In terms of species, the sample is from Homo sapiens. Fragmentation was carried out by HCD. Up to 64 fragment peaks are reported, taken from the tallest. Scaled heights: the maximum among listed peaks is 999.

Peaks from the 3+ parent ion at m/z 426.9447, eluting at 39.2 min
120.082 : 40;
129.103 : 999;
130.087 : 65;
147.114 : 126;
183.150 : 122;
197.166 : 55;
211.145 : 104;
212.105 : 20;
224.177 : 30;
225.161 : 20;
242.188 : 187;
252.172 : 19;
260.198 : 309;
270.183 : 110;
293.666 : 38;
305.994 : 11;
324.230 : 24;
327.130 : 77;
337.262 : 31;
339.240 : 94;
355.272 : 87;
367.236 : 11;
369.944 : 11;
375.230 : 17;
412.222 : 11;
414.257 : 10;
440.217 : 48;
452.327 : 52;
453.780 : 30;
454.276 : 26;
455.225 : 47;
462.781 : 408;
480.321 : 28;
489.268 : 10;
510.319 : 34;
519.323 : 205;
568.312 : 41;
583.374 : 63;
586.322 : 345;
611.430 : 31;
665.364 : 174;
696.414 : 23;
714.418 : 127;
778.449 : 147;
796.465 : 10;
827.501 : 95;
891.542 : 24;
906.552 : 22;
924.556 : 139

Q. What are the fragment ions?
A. y1-H2O at 129.103 | y1-NH3 at 130.087 | y1 at 147.114 | int. LP-CO at 183.150 | int. LP at 211.145 | int. PN at 212.105 | b2-H2O at 224.177 | b2-NH3 at 225.161 | b2 at 242.188 | y2 at 260.198 | y5(2+) at 293.666 | int. LPL at 324.230 | int. PND at 327.130 | b3-H2O at 337.262 | int. KLP at 339.240 | b3 at 355.272 | y7(2+) at 414.257 | int. PNDL at 440.217 | b4 at 452.327 | y8-H2O(2+) at 453.780 | int. KPND at 455.225 | y8(2+) at 462.781 | y4 at 489.268 | b9(2+) at 510.319 | y9(2+) at 519.323 | y5-H2O at 568.312 | y10(2+) at 583.374 | y5 at 586.322 | int. PLKPND at 665.364 | y6-H2O at 696.414 | y6 at 714.418 | y7 at 827.501 | y8-H2O at 906.552 | y8 at 924.556

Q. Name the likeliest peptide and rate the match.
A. IKLPLKPNDLK
ID confidence: secure, 99%

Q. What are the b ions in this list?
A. b2, b3, b4 and b9.

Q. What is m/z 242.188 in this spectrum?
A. For m/z 242.188, the assignment is b2: the first 2 residues (IK), charge 1+.

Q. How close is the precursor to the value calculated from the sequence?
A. Calculated m/z 426.9430 implies an error of +4.0 ppm.